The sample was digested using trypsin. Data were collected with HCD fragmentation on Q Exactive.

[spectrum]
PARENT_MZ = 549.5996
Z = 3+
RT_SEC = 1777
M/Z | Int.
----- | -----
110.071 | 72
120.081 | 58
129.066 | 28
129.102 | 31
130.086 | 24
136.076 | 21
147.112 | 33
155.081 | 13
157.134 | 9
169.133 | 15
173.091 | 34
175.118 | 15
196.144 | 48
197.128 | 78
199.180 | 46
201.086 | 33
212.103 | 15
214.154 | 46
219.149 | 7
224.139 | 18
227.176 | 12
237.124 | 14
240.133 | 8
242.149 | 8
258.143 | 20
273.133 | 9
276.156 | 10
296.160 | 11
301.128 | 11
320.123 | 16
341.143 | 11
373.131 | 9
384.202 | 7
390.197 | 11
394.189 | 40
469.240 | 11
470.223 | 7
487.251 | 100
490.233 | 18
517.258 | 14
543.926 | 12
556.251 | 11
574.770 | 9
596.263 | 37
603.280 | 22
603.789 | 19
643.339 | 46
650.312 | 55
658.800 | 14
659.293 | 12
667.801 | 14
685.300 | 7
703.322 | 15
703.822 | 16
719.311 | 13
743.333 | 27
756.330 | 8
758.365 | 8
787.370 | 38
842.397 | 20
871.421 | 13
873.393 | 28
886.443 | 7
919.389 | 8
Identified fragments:
* 487.251 = y4+
* 110.071 = immonium H
* 120.081 = immonium F
* 650.312 = y5+
* 214.154 = a2+
* 394.189 = y6++
* 787.370 = y6+
* 596.263 = b6-H2O+
* 173.091 = internal-AE-CO
* 201.086 = internal-AE
* 147.112 = y1+
* 129.102 = y1-H2O+
* 743.333 = b7-H2O+
* 130.086 = y1-NH3+
* 603.280 = y10++
* 136.076 = immonium Y
* 258.143 = y2-H2O+
* 842.397 = b8-H2O+
* 490.233 = b9-H2O++
* 224.139 = b2-H2O+
* 320.123 = internal-GDF
* 703.822 = y12++ iso1
* 703.322 = y12++
* 212.103 = internal-PN
* 667.801 = y11++
* 517.258 = y8++
* 658.800 = y11-H2O++
* 543.926 = parent-NH3+++
* 659.293 = y11-NH3++
* 341.143 = internal-PNE
* 390.197 = y3+
* 301.128 = internal-HY
* 296.160 = b3-NH3+
* 469.240 = y4-H2O+
* 276.156 = y2+
* 273.133 = internal-HY-CO
* 574.770 = y9++
* 242.149 = b2+
* 470.223 = y4-NH3+
* 384.202 = internal-FVH
* 886.443 = y7+
Suggested sequence: QIAEGDFVHYPNEK
Confidence in the match: 99%
Precursor mass error: +2.0 ppm | Explained intensity: 68% | Bond coverage: 12 of 13 | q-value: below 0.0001 | Neutral mass: 1645.777 Da